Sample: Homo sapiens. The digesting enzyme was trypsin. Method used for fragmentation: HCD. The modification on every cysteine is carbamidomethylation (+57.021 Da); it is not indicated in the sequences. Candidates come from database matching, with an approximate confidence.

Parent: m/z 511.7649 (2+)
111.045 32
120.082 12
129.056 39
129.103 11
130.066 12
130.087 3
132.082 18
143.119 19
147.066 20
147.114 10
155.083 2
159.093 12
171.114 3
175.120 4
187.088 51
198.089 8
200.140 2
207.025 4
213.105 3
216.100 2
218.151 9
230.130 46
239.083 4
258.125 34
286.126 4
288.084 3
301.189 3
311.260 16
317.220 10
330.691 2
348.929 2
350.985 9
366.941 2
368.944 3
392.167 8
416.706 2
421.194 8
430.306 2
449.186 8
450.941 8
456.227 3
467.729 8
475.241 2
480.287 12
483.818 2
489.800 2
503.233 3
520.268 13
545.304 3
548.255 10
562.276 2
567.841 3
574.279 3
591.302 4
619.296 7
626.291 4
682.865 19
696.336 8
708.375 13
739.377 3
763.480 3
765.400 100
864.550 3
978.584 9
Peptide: AWGPMYVAK
Certainty: high
Error: +9.5 ppm | Share of listed intensity explained: 43% | Bonds covered: 6 of 8 | From protein: tRNA (cytosine(34)-C(5))-methyltransferase, mitochondrial (NSUN3, Q9H649) | Position in protein: 322-330 | Measured neutral mass: 1021.515 Da | Order taken from the database: A1-W2, P4-M5
Identified fragments:
111.045 32 unassigned
120.082 12 unassigned
129.056 39 unassigned
129.103 11 y1-H2O
130.066 12 unassigned
130.087 3 y1-NH3
132.082 18 unassigned
143.119 19 unassigned
147.066 20 unassigned
147.114 10 y1
155.083 2 unassigned
159.093 12 W immonium
171.114 3 unassigned
175.120 4 unassigned
187.088 51 unassigned
198.089 8 unassigned
200.140 2 y2-H2O
207.025 4 unassigned
213.105 3 unassigned
216.100 2 unassigned
218.151 9 y2
230.130 46 a2
239.083 4 unassigned
258.125 34 b2
286.126 4 internal GPM
288.084 3 unassigned
301.189 3 unassigned
311.260 16 unassigned
317.220 10 y3
330.691 2 unassigned
348.929 2 unassigned
350.985 9 unassigned
366.941 2 unassigned
368.944 3 unassigned
392.167 8 internal PMY
416.706 2 unassigned
421.194 8 unassigned
430.306 2 unassigned
449.186 8 internal GPMY
450.941 8 unassigned
456.227 3 unassigned
467.729 8 y8-NH3(2+)
475.241 2 unassigned
480.287 12 y4
483.818 2 unassigned
489.800 2 unassigned
503.233 3 unassigned
520.268 13 unassigned
545.304 3 unassigned
548.255 10 unassigned
562.276 2 internal PMYVA
567.841 3 unassigned
574.279 3 unassigned
591.302 4 unassigned
619.296 7 unassigned
626.291 4 unassigned
682.865 19 unassigned
696.336 8 unassigned
708.375 13 y6
739.377 3 unassigned
763.480 3 unassigned
765.400 100 y7
864.550 3 unassigned
978.584 9 unassigned